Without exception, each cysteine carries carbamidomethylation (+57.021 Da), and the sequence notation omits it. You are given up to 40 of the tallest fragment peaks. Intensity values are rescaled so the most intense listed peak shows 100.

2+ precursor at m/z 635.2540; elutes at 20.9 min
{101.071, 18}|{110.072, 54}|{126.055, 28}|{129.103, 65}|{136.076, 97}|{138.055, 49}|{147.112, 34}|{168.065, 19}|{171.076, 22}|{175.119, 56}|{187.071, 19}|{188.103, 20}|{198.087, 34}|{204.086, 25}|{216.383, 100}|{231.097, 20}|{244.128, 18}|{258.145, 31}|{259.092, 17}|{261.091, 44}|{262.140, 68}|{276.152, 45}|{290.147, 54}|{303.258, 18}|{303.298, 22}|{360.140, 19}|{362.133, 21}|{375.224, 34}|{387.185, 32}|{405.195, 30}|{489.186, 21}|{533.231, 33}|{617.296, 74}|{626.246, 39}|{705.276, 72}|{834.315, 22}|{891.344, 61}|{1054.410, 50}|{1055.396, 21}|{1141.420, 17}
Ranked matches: {"QSYGEGDQDDR": "confident, 99%"}
Formula: C49H72N16O24 | Monoisotopic mass: 1268.4905 Da | Precursor mass error: +2.3 ppm | Cleavages seen: 8 of 10 | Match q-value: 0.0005 | Protein: Actin-binding LIM protein 2 (ABLIM2, Q6H8Q1) | Residues: 345-355 | Protein's organism: Homo sapiens | Neutral mass: 1268.493 Da | Order not shown by the fragments: G6-D7, Q8-D9
Annotated peaks:
{101.071, 18} [a1]|{110.072, 54} [n/a]|{126.055, 28} [n/a]|{129.103, 65} [n/a]|{136.076, 97} [imm(Y)]|{138.055, 49} [n/a]|{147.112, 34} [n/a]|{168.065, 19} [n/a]|{171.076, 22} [n/a]|{175.119, 56} [y1]|{187.071, 19} [n/a]|{188.103, 20} [a2]|{198.087, 34} [b2-H2O]|{204.086, 25} [n/a]|{216.383, 100} [n/a]|{231.097, 20} [n/a]|{244.128, 18} [n/a]|{258.145, 31} [n/a]|{259.092, 17} [n/a]|{261.091, 44} [n/a]|{262.140, 68} [n/a]|{276.152, 45} [n/a]|{290.147, 54} [y2]|{303.258, 18} [n/a]|{303.298, 22} [n/a]|{360.140, 19} [n/a]|{362.133, 21} [b3-NH3]|{375.224, 34} [n/a]|{387.185, 32} [n/a]|{405.195, 30} [n/a]|{489.186, 21} [n/a]|{533.231, 33} [y4]|{617.296, 74} [n/a]|{626.246, 39} [parent-H2O^2]|{705.276, 72} [y6]|{834.315, 22} [y7]|{891.344, 61} [y8]|{1054.410, 50} [y9]|{1055.396, 21} [n/a]|{1141.420, 17} [y10]

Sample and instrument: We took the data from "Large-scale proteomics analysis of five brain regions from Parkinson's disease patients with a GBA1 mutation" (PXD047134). The material is from Homo sapiens. Recorded for this sample: material: brain tissue; clinical group: idiopathic Parkinson's disease. Protein cleavage by trypsin. The mass spectrometer used was Q Exactive HF, with HCD as the fragmentation method.